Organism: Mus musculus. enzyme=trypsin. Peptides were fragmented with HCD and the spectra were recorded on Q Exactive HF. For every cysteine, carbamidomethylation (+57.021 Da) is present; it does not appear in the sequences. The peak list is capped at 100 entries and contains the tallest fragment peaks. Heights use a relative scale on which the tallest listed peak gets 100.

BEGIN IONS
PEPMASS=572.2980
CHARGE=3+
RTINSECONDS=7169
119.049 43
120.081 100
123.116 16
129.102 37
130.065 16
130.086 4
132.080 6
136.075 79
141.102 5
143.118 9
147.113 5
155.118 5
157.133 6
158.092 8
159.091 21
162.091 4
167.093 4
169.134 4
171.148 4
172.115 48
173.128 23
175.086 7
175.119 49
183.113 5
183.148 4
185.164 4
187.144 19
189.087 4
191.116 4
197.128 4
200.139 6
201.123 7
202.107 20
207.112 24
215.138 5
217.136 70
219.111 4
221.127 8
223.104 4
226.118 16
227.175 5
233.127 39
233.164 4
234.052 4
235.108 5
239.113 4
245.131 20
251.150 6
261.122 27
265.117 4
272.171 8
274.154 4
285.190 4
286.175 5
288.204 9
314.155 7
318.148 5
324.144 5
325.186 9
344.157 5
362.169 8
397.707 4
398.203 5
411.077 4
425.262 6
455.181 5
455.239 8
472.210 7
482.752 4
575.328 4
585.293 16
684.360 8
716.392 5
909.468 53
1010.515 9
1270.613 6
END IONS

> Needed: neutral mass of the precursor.
1713.872 Da, calculated as (m/z − 1.00728) × 3.

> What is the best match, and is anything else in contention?
MISLPYTPQVLHCR
Match confidence: near certain

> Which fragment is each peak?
[(175.119, "y1"), (472.210, "y3"), (585.293, "y4"), (684.360, "y5"), (909.468, "y7"), (455.239, "y7++"), (1010.515, "y8"), (1270.613, "y10"), (245.131, "b2"), (158.092, "y1-NH3"), (455.181, "y3-NH3"), (398.203, "y6-NH3++"), (314.155, "b3-H2O"), (217.136, "a2"), (325.186, "internal PQV"), (344.157, "internal PYT-H2O"), (362.169, "internal PYT"), (575.328, "internal PQVLH"), (136.075, "immonium Y")]

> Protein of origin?
Nebulin (Neb, A0A571BF58), residues 5791 to 5804.

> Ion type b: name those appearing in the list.
b2.

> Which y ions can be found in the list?
y1, y3, y4, y5, y7, y8 and y10.

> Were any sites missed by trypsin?
Count: 0.